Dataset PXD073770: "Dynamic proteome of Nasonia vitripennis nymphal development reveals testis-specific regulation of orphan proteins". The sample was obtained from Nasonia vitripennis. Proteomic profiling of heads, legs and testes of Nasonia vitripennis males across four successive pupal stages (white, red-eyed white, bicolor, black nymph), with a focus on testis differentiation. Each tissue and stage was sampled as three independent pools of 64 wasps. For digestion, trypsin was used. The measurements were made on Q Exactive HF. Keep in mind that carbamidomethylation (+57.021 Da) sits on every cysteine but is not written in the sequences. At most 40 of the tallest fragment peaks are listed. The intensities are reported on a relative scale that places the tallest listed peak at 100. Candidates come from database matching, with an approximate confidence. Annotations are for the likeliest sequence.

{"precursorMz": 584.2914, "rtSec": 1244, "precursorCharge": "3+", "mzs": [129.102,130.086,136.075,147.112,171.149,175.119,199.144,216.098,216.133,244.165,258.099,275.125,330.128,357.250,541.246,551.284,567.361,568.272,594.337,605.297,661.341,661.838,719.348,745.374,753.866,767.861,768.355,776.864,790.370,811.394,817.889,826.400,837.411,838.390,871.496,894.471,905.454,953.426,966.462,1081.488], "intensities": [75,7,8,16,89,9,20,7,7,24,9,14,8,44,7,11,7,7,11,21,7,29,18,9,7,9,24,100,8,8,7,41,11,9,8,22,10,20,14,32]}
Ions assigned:
147.11	y1 +K
594.34	y4 +QYR
837.41	y6 +NE
966.46	y7 +E
1081.49	y8 +D
541.25	y8²⁺
605.30	y9²⁺ +K
661.84	y10²⁺ +L
719.35	y11²⁺ +D
776.86	y12²⁺ +D
826.40	y13²⁺ +V
199.14	b2 +VV
129.10	y1-H2O
130.09	y1-NH3
767.86	y12-H2O²⁺
768.36	y12-NH3²⁺
817.89	y13-NH3²⁺
171.15	a2
330.13	internal VDD
136.08	imm Y
Best candidate: VVDDLKDENEQYRK, probability 99%
Modifications: none | Formula: C74H119N21O28 | Calculated monoisotopic mass: 1749.8533 Da | Precursor mass error: -0.6 ppm | Backbone bonds with an ion: 10 of 13 | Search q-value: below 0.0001 | Stretches of unproven order: N9-E10, Q11-R13